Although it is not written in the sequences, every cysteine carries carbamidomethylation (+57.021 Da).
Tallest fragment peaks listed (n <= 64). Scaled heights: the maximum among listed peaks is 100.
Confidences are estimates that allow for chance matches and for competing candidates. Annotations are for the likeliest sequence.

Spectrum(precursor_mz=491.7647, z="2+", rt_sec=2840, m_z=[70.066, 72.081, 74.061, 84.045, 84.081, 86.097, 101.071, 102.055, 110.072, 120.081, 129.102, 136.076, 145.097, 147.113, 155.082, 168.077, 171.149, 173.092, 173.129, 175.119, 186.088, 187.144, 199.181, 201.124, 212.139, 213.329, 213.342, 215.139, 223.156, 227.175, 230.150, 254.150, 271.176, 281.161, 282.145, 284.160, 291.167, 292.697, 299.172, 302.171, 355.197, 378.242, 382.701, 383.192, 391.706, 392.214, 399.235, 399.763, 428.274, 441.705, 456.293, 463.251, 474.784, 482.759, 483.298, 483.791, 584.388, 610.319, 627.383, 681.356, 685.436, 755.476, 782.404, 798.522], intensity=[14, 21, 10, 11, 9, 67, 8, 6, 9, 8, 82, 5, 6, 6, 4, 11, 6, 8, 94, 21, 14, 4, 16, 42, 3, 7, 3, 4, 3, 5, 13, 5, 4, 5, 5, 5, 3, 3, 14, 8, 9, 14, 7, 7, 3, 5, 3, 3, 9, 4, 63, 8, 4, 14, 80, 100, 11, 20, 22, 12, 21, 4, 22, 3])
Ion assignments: 74.061 (imm. T), 84.081 (imm. K-17), 86.097 (imm. L/I), 120.081 (imm. F), 129.102 (y_1-18), 147.113 (y_1), 173.129 (a_2), 201.124 (b_2), 284.160 (b_3-18), 291.167 (y_3), 302.171 (b_3), 355.197 (b_4-18), 382.701 (y_8-18^2), 383.192 (y_8-17^2), 391.706 (y_8^2), 392.214 (y_4), 463.251 (y_5), 482.759 (precursor-18^2), 610.319 (y_6), 681.356 (y_7), 782.404 (y_8)
Rank 1: SLTAFATGSK
How sure: 99%
Close rivals: none
Molecular formula: C43H71N11O15
Calculated monoisotopic mass: 981.5131 Da
Share of listed intensity explained: 43%
Backbone bonds with an ion: 7 of 9
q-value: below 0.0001
Protein match: Glutamate dehydrogenase (CNAG_01577, J9VTK1)

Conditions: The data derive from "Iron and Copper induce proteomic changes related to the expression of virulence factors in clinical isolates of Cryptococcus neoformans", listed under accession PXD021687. The sample analysed here came from Cryptococcus neoformans VNI. Cells were broken by bead beating in lysis buffer and the cytoplasmic extract was cleaned on a concentrator gel. Proteins were reduced, alkylated and digested in-gel with trypsin. Label-free nanoLC-MS/MS was run on an EASY-nLC1000 with a Q Exactive HF. Recorded for this sample: strain: clinical isolate 2807 (VNI); material: cytoplasmic protein extract of yeast cells; medium: minimal medium. Digest: trypsin. Analysis was carried out on Q Exactive HF.